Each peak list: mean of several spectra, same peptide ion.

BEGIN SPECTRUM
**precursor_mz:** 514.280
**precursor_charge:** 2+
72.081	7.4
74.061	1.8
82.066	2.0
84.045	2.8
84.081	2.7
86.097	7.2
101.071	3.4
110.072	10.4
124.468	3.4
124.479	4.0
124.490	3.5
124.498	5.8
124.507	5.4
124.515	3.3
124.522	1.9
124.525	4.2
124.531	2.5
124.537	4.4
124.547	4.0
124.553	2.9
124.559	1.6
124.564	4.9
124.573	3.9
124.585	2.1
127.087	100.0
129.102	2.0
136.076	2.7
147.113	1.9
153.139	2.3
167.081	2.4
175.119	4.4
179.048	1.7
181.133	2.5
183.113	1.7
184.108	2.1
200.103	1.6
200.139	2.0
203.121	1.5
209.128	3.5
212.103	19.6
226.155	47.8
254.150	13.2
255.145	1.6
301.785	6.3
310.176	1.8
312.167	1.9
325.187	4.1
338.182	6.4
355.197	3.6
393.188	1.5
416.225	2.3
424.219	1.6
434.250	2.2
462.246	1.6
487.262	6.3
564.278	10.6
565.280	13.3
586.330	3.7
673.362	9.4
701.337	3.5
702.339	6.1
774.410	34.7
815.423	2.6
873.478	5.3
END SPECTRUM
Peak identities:
175.119,y1
416.225,y4
487.262,y5
586.330,y6
673.362,y7
774.410,y8
873.478,y9
254.150,b2
355.197,b3
255.145,y2-NH3
312.167,y3-NH3
424.219,b4-H2O
127.087,a1
226.155,a2
72.081,V immonium
74.061,T immonium
Top hit: [+57.0215]-PVTSVASGPR (99%)
Theoretical neutral mass: 1026.5458 Da
Protein: Protein TonB (tonB, P02929)
Species: Escherichia coli

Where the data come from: Organism: Escherichia coli. Fragmentation method: HCD.